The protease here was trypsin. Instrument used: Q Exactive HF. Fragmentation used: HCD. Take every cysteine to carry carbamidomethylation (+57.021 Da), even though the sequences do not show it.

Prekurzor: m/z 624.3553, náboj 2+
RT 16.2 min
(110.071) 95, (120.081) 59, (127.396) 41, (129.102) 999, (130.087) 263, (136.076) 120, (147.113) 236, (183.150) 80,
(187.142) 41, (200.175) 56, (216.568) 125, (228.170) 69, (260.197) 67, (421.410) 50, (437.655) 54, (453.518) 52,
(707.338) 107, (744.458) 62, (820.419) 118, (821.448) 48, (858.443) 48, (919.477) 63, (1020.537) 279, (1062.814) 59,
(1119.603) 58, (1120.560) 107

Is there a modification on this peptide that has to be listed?
Negative.

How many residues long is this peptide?
The peptide is 11 residues long.

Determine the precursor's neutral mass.
Computed: 1246.696 Da. Method: (m/z − 1.00728) × 2.

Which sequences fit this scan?
KVTVICAESIK
Assignment confidence: 99%

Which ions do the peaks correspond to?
[(129.10, "y1-H2O"), (1020.54, "y9"), (130.09, "y1-NH3"), (147.11, "y1"), (820.42, "y7"), (707.34, "y6"), (228.17, "b2"), (260.20, "y2"), (919.48, "y8"), (1119.60, "y10"), (200.18, "a2")]